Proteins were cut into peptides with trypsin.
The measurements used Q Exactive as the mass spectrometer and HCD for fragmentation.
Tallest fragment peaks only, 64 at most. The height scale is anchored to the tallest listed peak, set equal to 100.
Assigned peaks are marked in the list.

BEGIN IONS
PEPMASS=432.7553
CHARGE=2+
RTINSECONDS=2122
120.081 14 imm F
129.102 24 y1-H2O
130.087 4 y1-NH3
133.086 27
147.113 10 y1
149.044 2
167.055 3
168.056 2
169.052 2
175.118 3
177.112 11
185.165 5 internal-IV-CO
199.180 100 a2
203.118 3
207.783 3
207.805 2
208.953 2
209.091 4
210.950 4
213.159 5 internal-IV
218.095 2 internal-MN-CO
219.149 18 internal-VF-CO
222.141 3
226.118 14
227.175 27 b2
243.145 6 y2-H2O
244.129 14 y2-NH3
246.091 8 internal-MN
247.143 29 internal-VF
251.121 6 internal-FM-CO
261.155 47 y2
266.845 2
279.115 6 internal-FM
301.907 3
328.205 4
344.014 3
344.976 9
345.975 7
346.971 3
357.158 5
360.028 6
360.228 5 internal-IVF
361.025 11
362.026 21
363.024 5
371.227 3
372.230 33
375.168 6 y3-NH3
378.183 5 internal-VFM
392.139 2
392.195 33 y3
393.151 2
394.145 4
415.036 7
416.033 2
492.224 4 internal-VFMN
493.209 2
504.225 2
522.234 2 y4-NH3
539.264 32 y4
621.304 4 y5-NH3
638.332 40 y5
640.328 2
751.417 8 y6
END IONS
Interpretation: IIVFMNK 0.99
Chemical formula: C41H69N9O9S; Calculated mass: 863.4939 Da; Cleavage: one end was not made by the enzyme; Order not shown by the fragments: none